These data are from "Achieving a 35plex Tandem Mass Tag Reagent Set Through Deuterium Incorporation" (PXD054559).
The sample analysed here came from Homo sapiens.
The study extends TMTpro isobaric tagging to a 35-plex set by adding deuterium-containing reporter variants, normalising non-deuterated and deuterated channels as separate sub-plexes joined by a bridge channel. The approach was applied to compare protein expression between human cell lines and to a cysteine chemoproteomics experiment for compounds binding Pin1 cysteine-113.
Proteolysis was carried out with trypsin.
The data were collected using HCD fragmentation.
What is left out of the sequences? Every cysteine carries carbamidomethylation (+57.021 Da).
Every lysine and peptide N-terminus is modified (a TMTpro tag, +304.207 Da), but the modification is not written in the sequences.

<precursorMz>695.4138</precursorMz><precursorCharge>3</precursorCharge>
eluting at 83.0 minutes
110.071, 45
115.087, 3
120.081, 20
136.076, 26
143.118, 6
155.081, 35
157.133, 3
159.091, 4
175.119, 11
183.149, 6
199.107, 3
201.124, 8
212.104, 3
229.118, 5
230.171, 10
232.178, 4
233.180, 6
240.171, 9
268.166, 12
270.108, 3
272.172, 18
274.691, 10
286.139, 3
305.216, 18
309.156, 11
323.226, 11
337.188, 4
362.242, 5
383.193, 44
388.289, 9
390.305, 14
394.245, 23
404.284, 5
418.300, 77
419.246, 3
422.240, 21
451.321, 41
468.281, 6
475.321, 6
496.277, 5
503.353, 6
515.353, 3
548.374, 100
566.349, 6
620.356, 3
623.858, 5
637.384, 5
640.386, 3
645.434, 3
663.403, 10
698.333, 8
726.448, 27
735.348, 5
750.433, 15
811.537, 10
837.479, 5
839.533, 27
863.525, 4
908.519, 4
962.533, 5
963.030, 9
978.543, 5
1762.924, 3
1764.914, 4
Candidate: LPPGGIPGIDLSDPK, 80% / LPPGGLPGIDLSDPK, 20%
Mass alone cannot separate the I and L versions.
Measured neutral mass: 2083.220 Da
Peak labels, assuming the first: 155.081 (int PG); 201.124 (int LS); 212.104 (int PGG); 229.118 (int ID); 268.166 (int GIP); 274.691 (y2++); 286.139 (int GID); 305.216 (tag ion); 309.156 (int PPGG); 383.193 (int PGID); 390.305 (a1+); 418.300 (b1+); 422.240 (int PPGGI); 451.321 (y1+); 496.277 (int PGIDL); 515.353 (b2+); 548.374 (y2+); 663.403 (y3+); 726.448 (b5+); 750.433 (y4+); 811.537 (a6+); 839.533 (b6+); 863.525 (y5+); 978.543 (y6+)